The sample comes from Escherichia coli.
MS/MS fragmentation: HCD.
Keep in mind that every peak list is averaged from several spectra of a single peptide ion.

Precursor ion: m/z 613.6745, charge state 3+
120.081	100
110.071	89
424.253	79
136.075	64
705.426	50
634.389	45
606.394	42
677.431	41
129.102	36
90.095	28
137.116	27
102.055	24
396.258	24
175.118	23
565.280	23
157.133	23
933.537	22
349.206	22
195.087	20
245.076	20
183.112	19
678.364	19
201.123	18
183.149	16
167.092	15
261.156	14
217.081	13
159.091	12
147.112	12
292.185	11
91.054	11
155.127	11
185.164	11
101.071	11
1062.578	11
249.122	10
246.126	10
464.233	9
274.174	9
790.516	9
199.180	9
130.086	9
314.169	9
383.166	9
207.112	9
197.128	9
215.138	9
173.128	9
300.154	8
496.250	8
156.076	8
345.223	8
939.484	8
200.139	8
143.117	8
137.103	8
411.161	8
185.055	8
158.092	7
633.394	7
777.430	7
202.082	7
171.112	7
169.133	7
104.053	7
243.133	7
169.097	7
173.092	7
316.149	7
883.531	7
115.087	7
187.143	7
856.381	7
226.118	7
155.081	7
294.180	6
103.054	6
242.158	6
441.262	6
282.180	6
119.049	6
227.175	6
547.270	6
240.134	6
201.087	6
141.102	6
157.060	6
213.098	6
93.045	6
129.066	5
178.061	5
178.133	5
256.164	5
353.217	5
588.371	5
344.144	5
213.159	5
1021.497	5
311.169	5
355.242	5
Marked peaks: y1 at 155.127, y2 at 292.185, y3 at 349.206, y4 at 464.233, y5 at 565.280, y6 at 678.364, y7 at 777.430, y9 at 1021.497, b3 at 311.169, b4 at 424.253, b5²⁺ at 261.156, b6 at 634.389, b7 at 705.426, b7²⁺ at 353.217, b9 at 933.537, b10 at 1062.578, y1-H2O at 137.116, y2-H2O at 274.174, y5-H2O at 547.270, b2-NH3 at 207.112, a4 at 396.258, a6 at 606.394, a7 at 677.431, int PIA at 282.180, int ALD at 300.154, int DEV at 344.144, int TDGH at 411.161, imm(E) at 102.055, imm(H) at 110.071
Sequence: R(+10)GSLPIALDEVITDGHK(+8) [very high, 99%]
Modified residues: a heavy SILAC label on R1 and a heavy SILAC label on K17
Elemental formula: C67[13C]12H133N17[15N]6O26
Monoisotopic mass: 1838.0017 Da
Matched intensity: 43%
From protein: Bifunctional aldehyde-alcohol dehydrogenase AdhE (adhE, P0A9Q7)
Protein positions: 464-480
Organism: Escherichia coli